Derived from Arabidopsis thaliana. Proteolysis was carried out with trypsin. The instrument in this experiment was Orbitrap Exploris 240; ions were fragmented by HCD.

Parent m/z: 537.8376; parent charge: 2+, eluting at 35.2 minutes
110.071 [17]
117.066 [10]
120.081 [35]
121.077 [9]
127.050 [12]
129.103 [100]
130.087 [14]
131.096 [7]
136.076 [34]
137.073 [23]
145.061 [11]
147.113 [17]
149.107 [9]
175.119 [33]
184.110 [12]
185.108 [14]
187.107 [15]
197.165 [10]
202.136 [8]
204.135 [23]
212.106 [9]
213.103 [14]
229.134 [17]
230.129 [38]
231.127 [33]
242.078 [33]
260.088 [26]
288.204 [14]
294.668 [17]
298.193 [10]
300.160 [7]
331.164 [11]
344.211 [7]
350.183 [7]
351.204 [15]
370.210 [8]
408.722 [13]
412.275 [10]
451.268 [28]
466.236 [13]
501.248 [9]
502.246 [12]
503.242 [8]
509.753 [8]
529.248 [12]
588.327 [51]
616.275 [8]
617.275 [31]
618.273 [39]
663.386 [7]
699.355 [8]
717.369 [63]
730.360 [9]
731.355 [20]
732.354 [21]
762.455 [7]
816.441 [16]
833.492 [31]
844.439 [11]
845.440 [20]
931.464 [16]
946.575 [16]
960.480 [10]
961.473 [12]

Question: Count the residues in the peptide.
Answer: 10 amino acid residues.

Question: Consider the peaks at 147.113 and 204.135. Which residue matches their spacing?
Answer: The residue matching the gap of 57.022 is glycine (G), residue mass 57.021.

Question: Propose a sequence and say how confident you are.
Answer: KLAVQALFGK, near certain

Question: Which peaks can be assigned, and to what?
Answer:
| m/z | ion |
|---|---|
| 147.113 | y1 |
| 204.135 | y2 |
| 351.204 | y3 |
| 663.386 | y6 |
| 762.455 | y7 |
| 833.492 | y8 |
| 946.575 | y9 |
| 129.103 | y1-H2O |
| 130.087 | y1-NH3 |
| 187.107 | y2-NH3 |
| 120.081 | immonium F |

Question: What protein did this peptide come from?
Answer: G-patch domain-containing protein (Q9FNN4), residues 362 to 371 (shared; other genes: 3).

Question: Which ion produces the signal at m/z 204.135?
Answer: The signal at m/z 204.135 is annotated y2: the last 2 residues (GK), charge 1+.

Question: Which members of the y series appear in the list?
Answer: y1, y2, y3, y6, y7, y8 and y9.